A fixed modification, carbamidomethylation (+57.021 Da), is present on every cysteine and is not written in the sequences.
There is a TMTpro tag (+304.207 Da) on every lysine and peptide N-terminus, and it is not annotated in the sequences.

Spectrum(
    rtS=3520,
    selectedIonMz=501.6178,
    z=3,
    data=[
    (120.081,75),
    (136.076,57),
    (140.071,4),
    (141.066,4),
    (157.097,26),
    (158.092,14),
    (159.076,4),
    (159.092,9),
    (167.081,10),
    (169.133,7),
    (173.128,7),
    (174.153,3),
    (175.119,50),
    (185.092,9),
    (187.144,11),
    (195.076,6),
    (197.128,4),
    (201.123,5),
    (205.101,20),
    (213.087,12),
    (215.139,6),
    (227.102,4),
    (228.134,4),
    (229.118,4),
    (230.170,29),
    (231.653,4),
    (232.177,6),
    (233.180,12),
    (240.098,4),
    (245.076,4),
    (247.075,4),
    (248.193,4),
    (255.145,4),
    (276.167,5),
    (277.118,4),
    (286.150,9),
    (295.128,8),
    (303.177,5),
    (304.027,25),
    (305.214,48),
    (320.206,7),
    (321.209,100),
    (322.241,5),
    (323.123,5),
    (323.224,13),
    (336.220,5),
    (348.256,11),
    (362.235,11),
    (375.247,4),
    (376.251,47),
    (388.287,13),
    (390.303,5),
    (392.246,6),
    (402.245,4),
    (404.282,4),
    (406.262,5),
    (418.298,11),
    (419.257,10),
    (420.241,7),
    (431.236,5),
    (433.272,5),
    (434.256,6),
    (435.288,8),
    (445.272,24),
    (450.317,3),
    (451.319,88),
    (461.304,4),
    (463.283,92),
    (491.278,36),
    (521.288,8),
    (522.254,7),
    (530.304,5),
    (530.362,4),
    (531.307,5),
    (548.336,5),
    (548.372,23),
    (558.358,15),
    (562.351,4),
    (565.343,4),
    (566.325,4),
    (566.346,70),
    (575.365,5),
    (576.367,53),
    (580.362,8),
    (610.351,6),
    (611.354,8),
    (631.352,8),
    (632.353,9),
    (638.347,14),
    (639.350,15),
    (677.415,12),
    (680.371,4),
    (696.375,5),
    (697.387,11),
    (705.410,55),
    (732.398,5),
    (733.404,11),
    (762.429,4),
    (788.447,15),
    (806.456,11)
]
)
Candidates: {"ASLETMDK": 0.99}
PTMs: only the fixed ones
Explained intensity: 39%
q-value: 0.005
Protein match: Fatty-acid amide hydrolase 1 (Faah, P97612)
Organism: Rattus norvegicus
Neutral mass: 1501.832 Da
Stretches of unproven order: none
Fragment ions: [(451.319, "y1+"), (566.346, "y2+"), (697.387, "y3+"), (376.251, "b1+"), (463.283, "b2+"), (576.367, "b3+"), (705.410, "b4+"), (806.456, "b5+"), (548.336, "y2-H2O+"), (445.272, "b2-H2O+"), (558.358, "b3-H2O+"), (788.447, "b5-H2O+"), (348.256, "a1+"), (435.288, "a2+"), (548.372, "a3+"), (677.415, "a4+"), (305.214, "tag ion")]

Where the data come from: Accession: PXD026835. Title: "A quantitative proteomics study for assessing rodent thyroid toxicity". Sample species: Rattus norvegicus. Proteins were digested with trypsin. MS2 spectra: HCD, acquired on Q Exactive HF.